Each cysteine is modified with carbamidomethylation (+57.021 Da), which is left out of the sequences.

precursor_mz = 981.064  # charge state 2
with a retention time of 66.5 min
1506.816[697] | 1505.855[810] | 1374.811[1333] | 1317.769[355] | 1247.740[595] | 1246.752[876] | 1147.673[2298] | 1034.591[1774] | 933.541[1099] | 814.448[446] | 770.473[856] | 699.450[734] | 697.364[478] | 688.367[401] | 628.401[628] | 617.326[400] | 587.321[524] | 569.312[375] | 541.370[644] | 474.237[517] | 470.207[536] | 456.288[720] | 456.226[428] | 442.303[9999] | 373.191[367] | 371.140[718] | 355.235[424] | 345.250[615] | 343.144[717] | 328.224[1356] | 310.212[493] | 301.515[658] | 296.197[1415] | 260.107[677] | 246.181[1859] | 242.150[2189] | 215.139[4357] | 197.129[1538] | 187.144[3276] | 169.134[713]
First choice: TLLQMGAVLTYAASVPVVK, almost certain
Modified residues: none
Monoisotopic mass: 1960.1067 Da
Cleavages seen: 16 of 18
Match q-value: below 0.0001
Protein match: Phospho-2-dehydro-3-deoxyheptonate aldolase (OGH68_09270, A0ABY6I3V9)
Organism: Streptomyces peucetius
Measured neutral mass: 1960.113 Da
Order not shown by the fragments: T1-L2, V18-K19
Explained peaks:
| m/z | ion |
|---|---|
| 246.181 | y(2) |
| 345.250 | y(3) |
| 442.303 | y(4) |
| 541.370 | y(5) |
| 628.401 | y(6) |
| 699.450 | y(7) |
| 770.473 | y(8) |
| 933.541 | y(9) |
| 1034.591 | y(10) |
| 1147.673 | y(11) |
| 1246.752 | y(12) |
| 1317.769 | y(13) |
| 1374.811 | y(14) |
| 1505.855 | y(15) |
| 215.139 | b(2) |
| 328.224 | b(3) |
| 456.288 | b(4) |
| 587.321 | b(5) |
| 814.448 | b(8) |
| 197.129 | b(2)-18 |
| 310.212 | b(3)-18 |
| 569.312 | b(5)-18 |
| 697.364 | b(7)-18 |
| 187.144 | a(2) |
| 242.150 | internal-LQ |
| 260.107 | internal-QM |
| 296.197 | internal-VPV |
| 355.235 | internal-LLQ |
| 373.191 | internal-LQM |

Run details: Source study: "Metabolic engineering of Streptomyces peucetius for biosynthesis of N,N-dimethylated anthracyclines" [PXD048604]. The sample under study is from Streptomyces peucetius subsp. caesius. Protease for the digest: trypsin. Measured on Q Exactive HF (HCD).